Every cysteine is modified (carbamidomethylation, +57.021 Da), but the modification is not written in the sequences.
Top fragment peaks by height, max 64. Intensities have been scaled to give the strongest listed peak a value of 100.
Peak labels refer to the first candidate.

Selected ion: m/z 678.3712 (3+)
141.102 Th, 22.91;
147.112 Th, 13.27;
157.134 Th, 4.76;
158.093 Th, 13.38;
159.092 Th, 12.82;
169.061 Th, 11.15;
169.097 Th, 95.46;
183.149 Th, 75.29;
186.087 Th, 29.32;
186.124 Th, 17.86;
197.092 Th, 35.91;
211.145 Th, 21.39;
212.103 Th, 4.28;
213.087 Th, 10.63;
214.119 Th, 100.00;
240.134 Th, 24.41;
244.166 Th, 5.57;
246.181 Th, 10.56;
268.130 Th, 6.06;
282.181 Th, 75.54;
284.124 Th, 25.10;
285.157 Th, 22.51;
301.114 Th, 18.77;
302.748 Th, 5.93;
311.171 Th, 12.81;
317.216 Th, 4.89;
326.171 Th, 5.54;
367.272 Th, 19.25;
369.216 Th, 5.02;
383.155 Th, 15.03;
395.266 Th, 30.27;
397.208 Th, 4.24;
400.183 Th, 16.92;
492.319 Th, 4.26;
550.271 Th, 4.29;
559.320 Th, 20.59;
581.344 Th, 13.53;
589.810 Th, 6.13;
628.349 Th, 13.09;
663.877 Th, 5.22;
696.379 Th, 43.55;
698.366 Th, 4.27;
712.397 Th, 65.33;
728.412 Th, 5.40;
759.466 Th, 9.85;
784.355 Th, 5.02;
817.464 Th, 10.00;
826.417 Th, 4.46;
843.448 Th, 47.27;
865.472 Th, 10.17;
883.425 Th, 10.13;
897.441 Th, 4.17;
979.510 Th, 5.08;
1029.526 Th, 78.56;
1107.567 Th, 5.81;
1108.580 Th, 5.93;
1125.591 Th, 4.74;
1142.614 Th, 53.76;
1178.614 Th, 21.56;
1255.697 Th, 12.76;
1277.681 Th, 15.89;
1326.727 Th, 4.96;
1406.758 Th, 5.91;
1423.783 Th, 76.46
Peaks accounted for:
147.112	y1 +K
246.181	y2 +V
317.216	y3 +A
559.320	y6 +NGA
696.379	y7 +H
843.448	y8 +F
1029.526	y9 +W
1142.614	y10 +I
1255.697	y11 +I
628.349	y11^2
1326.727	y12 +A
1423.783	y13 +P
712.397	y13^2
817.464	y15^2 +PI
214.119	b2 +VN
285.157	b3 +A
400.183	b4 +D
826.417	y8-17
1125.591	y10-17
1406.758	y13-17
197.092	b2-17
268.130	b3-17
383.155	b4-17
186.124	a2
141.102	PA-28 internal
158.093	NA-28 internal
169.097	PA internal
183.149	PI-28 internal
186.087	NA internal
211.145	PI internal
213.087	DP internal
282.181	IPA internal
284.124	ADP internal
301.114	NAD internal
326.171	DPI internal
395.266	IPAI internal
397.208	ADPI internal
492.319	PIPAI internal
581.344	PAIIW internal
728.412	PAIIWF internal
159.092	imm. W
First choice: VNADPIPAIIWFHNGAAVK - confident, 99%
Elemental formula: C96H145N25O24
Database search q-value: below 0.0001
Neutral mass: 2032.092 Da

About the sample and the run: The sample is from Drosophila melanogaster. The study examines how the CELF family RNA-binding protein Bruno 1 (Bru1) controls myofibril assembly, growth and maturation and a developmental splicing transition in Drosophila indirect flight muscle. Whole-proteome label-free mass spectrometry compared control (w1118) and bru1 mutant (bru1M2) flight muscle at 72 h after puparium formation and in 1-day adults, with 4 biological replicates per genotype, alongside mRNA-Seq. Conditions of this sample: material: flight muscle. The proteins underwent trypsin digestion. For these measurements the instrument was Q Exactive HF and fragmentation was done by HCD.